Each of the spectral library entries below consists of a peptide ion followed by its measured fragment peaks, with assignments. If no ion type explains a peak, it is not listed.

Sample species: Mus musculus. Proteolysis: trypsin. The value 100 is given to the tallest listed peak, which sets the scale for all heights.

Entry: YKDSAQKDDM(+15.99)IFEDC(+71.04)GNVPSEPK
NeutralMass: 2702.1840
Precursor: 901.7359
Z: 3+
# m/z	интенсивность	отнесение
120.081	8	immonium F
129.102	72	y1-H2O
136.076	17	immonium Y
147.113	7	y1
226.155	7	y2-H2O
244.165	54	y2
292.165	17	b2
314.134	9	internal PSE
355.201	7	y3-H2O
407.197	7	b3
539.287	6	y5-H2O
557.292	100	y5
599.753	9	b10++
656.369	6	y6
693.318	10	b6
827.422	21	y8
851.879	6	b14++
1001.467	19	y9
1024.433	6	b17++
1051.475	7	b9
1073.965	8	b18++
1116.498	25	y10
1198.521	7	b10
1227.547	6	y11-H2O
1245.538	23	y11
1311.608	6	b11
1392.603	18	y12
Reliability: 90%

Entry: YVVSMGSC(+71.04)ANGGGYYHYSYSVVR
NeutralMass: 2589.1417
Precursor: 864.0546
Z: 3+
# m/z	интенсивность	отнесение
104.053	9	immonium M
110.071	8	immonium H
136.076	69	immonium Y
175.119	19	y1
235.144	100	a2
263.139	78	b2
362.207	8	b3
431.228	11	b4-H2O
460.286	7	y4
623.349	7	y5
710.383	28	y6
754.349	14	y13++
811.372	18	y14++
846.899	12	y15++
873.445	31	y7
933.912	15	y16++
977.431	12	y17++
996.933	6	y18-H2O++
997.430	10	y18-NH3++
1005.944	34	y18++
1010.498	28	y8
1071.471	12	y19++
1106.463	9	y20-NH3++
1114.978	25	y20++
1164.503	10	y21++
1173.570	19	y9
1393.644	8	y11
1450.661	7	y12
1507.675	15	y13
1621.733	10	y14
Reliability: 90%